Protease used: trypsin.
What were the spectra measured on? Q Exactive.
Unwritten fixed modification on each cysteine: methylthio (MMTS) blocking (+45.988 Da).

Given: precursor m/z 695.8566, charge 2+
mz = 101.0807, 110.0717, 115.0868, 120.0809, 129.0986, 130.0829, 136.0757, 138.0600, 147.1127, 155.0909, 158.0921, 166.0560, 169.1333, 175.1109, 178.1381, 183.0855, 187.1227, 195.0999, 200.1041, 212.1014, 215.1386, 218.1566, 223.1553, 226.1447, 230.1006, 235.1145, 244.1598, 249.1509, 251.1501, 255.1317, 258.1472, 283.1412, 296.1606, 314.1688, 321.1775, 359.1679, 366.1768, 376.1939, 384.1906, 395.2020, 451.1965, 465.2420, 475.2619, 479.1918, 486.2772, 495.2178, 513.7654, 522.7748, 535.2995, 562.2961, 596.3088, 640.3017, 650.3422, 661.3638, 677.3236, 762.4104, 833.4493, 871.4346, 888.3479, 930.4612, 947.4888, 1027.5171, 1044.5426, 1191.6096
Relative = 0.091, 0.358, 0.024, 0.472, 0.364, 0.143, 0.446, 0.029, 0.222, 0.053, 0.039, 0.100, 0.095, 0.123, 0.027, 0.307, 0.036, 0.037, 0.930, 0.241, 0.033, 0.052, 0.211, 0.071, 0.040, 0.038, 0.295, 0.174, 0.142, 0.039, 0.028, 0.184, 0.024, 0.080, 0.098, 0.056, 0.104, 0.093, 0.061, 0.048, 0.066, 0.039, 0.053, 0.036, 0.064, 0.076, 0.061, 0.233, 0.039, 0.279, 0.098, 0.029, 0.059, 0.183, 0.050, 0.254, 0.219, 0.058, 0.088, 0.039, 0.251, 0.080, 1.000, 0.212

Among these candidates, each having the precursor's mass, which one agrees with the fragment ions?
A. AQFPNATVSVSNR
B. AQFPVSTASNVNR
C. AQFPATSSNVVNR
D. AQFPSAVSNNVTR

AQFPNATVSVSNR, option A.

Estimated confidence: very high, 99%
What each peak is: y10 1044.5426, b2 200.1041, imm(F) 120.0809, y5 562.2961, y7 762.4104, y9 947.4888, PN internal 212.1014, y10^2 522.7748, y8 833.4493, y11 1191.6096, PNA internal 283.1412, y6 661.3638, y11^2 596.3088, y3 376.1939, y10-NH3 1027.5171, PNAT internal 384.1906, y10-H2O^2 513.7654, y3-NH3 359.1679, y4 475.2619, y9-H2O^2 465.2420, y1-NH3 158.0921, y9-NH3 930.4612